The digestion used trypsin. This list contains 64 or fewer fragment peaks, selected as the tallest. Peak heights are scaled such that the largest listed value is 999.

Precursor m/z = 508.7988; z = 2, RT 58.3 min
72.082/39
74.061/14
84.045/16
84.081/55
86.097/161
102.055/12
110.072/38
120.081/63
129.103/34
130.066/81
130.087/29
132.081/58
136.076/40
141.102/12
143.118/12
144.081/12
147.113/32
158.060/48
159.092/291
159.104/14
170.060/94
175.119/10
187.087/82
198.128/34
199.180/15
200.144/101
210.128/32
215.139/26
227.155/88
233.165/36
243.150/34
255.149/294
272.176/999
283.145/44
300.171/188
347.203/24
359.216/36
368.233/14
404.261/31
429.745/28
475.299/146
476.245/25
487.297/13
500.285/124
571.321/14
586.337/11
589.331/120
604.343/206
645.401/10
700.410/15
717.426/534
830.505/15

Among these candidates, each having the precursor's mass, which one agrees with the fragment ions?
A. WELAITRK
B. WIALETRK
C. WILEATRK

Candidate C. Matched b and y ions per candidate: 3 for A, 6 for B and 8 for C.

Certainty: 0.99
Assigned peaks: 74.061 -> T immonium; 84.045 -> E-H2O immonium; 84.081 -> K-NH3 immonium; 86.097 -> L/I immonium; 102.055 -> E immonium; 129.103 -> y1-H2O; 130.087 -> y1-NH3; 147.113 -> y1; 159.092 -> W immonium; 272.176 -> a2; 300.171 -> b2; 359.216 -> y6++; 404.261 -> y3; 475.299 -> y4; 500.285 -> precursor-NH3++; 586.337 -> y5-H2O; 604.343 -> y5; 717.426 -> y6; 830.505 -> y7